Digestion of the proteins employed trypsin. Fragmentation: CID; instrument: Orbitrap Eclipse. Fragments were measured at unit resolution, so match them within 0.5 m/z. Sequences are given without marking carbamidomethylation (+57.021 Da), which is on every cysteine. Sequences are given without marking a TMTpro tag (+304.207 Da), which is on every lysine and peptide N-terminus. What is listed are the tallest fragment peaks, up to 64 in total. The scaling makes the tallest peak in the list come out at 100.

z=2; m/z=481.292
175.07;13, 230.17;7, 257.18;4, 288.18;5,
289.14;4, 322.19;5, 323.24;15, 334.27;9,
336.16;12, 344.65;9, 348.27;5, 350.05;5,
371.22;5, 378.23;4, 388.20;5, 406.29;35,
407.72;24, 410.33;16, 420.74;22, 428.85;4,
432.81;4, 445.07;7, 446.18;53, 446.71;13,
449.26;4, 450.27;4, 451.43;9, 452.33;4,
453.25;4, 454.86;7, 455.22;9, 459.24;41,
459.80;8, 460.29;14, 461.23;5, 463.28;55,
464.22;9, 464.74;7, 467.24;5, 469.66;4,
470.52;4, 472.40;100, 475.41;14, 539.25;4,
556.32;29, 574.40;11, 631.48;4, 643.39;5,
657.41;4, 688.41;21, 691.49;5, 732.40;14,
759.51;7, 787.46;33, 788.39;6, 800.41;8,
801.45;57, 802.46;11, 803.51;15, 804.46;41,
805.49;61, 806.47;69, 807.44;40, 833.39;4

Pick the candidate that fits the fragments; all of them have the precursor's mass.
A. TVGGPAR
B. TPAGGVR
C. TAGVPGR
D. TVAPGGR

TPAGGVR, choice B.

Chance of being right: 0.98
Labelled peaks: 175.07 = y1 | 388.20 = y4 | 459.24 = y5 | 230.17 = y5 2+ | 406.29 = b1 | 574.40 = b3 | 631.48 = b4 | 688.41 = b5 | 787.46 = b6 | 257.18 = y2-NH3 | 371.22 = y4-NH3 | 539.25 = y6-NH3 | 378.23 = a1 | 475.41 = a2 | 759.51 = a6 | 556.32 = y6 or b3-H2O | 472.40 = p-H2O 2+ | 788.39 = b6 M+1